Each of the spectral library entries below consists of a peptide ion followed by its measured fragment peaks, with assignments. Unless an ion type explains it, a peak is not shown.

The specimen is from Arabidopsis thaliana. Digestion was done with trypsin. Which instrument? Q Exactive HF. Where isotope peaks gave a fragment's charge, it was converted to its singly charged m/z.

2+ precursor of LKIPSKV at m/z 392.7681
70.066	30	Imm-P
72.081	41	Imm-V
84.081	20	Imm-K-NH3
86.097	87	Imm-L/I
118.086	6	y1
185.091	2	PS internal
211.145	6	IP internal
216.134	9	SK internal
225.159	6	b2-NH3
242.186	63	b2
246.181	19	y2
270.181	24	b5++
313.186	27	PSK internal
327.711	5	y6-NH3++
333.212	10	y3
337.259	8	b3-H2O
355.269	33	b3
384.253	2	precursor-NH3++
412.251	3	y4-H2O
426.269	9	KIPS internal
430.265	100	y4
525.338	2	y5-H2O
543.349	61	y5
671.441	28	y6
784.527	35	precursor
Conf.: near certain, 99%

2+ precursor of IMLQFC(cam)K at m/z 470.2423
84.045	7	Imm-Q-NH3
84.081	6	Imm-K-NH3
86.097	100	Imm-L/I
101.071	4	Imm-Q
104.053	5	Imm-M
120.081	7	Imm-F
129.103	11	y1-H2O
130.086	4	y1-NH3
147.113	10	y1
217.137	43	a2
242.149	7	LQ internal
245.131	14	b2
307.143	10	y2
308.107	3	FC(cam) internal
454.211	14	y3
565.243	4	y4-NH3
582.274	7	y4
695.354	28	y5
826.395	12	y6
Conf.: near certain, 99%

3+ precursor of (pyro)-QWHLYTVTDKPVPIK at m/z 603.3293
84.081	32	Imm-K-NH3
86.097	100	Imm-L/I
110.072	20	Imm-H
129.102	66	y1-H2O
130.086	35	y1-NH3
136.076	17	Imm-Y
147.113	51	y1
159.092	12	Imm-W
357.250	37	y3
407.184	8	a3
435.177	37	b3
548.262	26	b4
553.371	23	y5
711.323	14	b5
794.363	23	b6-H2O
812.372	10	b6
893.428	8	b7-H2O
897.540	10	y8
1451.731	13	b12
1510.870	13	y13
Conf.: near certain, 99%